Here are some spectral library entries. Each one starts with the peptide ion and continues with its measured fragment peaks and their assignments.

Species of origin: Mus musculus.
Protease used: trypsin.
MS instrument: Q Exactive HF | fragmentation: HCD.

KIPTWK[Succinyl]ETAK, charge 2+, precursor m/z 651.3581
129.102 : 100.0 y1-H2O
359.028 : 42.7
1060.530 : 21.8 y8
184.097 : 14.3
355.069 : 13.5
530.769 : 12.6 y8^2+
225.043 : 10.5
239.095 : 10.4
216.662 : 9.0
197.165 : 7.9
167.055 : 7.4
147.113 : 7.2 y1
341.017 : 6.9
149.045 : 6.9
862.429 : 6.8 y6
120.081 : 6.8
242.186 : 6.7 b2
429.090 : 6.7
110.072 : 5.7
221.084 : 5.6
199.108 : 5.3
285.010 : 5.1
171.113 : 5.0
963.476 : 4.9 y7
299.062 : 4.8
224.176 : 4.4 b2-H2O
676.350 : 4.2 y5
902.488 : 4.0
480.759 : 4.0
400.181 : 3.7
448.243 : 3.7 y4
960.508 : 3.7
418.998 : 3.6
130.086 : 3.4 y1-NH3
175.119 : 3.1
613.299 : 3.0 int. PTWK[Succinyl]
303.178 : 2.9
136.076 : 2.9
101.071 : 2.8
159.092 : 2.8 W immonium
319.198 : 2.6 y3
373.080 : 2.4
742.337 : 2.4 int. PTWK[Succinyl]E
927.460 : 2.4
402.211 : 2.4
228.134 : 2.3
201.123 : 2.2 y2-NH3
214.191 : 2.2 a2
101.108 : 2.1 a1
218.149 : 2.0 y2
1042.511 : 1.8 y8-H2O
225.159 : 1.8 b2-NH3
311.135 : 1.6
183.113 : 1.6
183.150 : 1.6
413.166 : 1.5
914.426 : 1.5
133.061 : 1.5
643.284 : 1.4
200.104 : 1.4
156.077 : 1.4
200.139 : 1.4 y2-H2O
903.476 : 1.4
385.187 : 1.4 int. PTW
Assignment confidence: very high

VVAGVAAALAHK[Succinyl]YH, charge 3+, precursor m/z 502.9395
299.061 : 100.0
149.045 : 44.0
171.149 : 37.9 a2
415.036 : 37.7
167.055 : 32.8
281.050 : 27.5
344.976 : 23.2
359.028 : 20.9
228.134 : 13.0
199.144 : 12.5 b2
239.095 : 12.2
619.377 : 10.1
156.077 : 10.0 y1
221.084 : 9.6
184.097 : 8.5
120.081 : 7.7
173.128 : 6.5
110.072 : 6.4 H immonium
763.501 : 6.1
129.102 : 5.9
862.558 : 5.2
341.018 : 5.0
131.081 : 4.9
299.170 : 4.4
254.150 : 3.8
376.186 : 3.5
326.965 : 3.5
370.207 : 3.4
755.345 : 3.3 y5
159.076 : 3.1
547.245 : 3.1 y3
513.352 : 2.8
325.186 : 2.8
684.309 : 2.7 y4
271.171 : 2.7
366.176 : 2.6
183.112 : 2.6
545.841 : 2.5
437.210 : 2.5
271.139 : 2.5
214.118 : 2.4
171.113 : 2.4
157.097 : 2.3
675.915 : 2.2
143.117 : 2.2
1010.505 : 2.2 y8
719.434 : 2.2
113.071 : 2.2
569.362 : 2.2
357.248 : 2.1
342.213 : 2.1
201.123 : 2.1
868.429 : 2.0 y6
626.431 : 2.0
233.164 : 2.0
541.271 : 2.0 y9^2+
382.250 : 1.9
441.247 : 1.9
319.138 : 1.9 y2
299.208 : 1.9
147.113 : 1.8
489.273 : 1.8
939.457 : 1.8 y7
1081.544 : 1.8 y9
Assignment confidence: very high